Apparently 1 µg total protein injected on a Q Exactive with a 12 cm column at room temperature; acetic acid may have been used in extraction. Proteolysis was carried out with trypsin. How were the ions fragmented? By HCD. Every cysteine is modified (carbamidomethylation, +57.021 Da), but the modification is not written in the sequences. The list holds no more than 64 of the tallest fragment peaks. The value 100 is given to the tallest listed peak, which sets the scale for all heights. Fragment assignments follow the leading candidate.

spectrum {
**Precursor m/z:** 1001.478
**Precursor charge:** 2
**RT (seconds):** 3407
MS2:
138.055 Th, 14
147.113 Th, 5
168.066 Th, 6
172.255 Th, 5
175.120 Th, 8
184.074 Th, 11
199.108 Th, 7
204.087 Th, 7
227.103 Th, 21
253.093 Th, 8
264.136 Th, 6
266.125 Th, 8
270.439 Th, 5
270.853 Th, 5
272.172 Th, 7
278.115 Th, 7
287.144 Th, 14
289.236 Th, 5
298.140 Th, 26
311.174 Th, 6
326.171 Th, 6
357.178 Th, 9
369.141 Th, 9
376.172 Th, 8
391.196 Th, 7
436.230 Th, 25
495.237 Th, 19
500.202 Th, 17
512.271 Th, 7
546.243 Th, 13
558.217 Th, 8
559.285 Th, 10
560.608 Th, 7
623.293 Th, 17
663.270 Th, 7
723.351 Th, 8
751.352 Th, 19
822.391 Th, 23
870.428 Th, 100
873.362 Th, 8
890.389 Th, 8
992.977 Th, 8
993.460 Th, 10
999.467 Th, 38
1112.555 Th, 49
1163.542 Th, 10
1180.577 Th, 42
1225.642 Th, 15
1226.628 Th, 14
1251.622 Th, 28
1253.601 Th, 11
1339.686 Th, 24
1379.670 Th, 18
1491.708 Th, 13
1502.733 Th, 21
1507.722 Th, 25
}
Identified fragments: 175.120 y1 +R, 436.230 y3 +FN, 723.351 y6 +TAD, 1180.577 y10, 1251.622 y11 +A, 1379.670 y12 +Q, 1507.722 y13 +Q, 287.144 b2 +(+42.01)-ML, 495.237 b4 +AH, 623.293 b5 +Q, 751.352 b6 +Q, 822.391 b7 +A, 1163.542 y10-17, 992.977 p-17^2+, 559.285 internal PFVNT
Call: (+42.01)-MLAHQQAPFVNTADFNR
Match confidence: 0.90
Molecular formula: C88H132N26O26S
Monoisotopic mass: 2000.9527 Da
Intensity explained: 32%
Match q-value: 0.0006
Observed mass: 2000.941 Da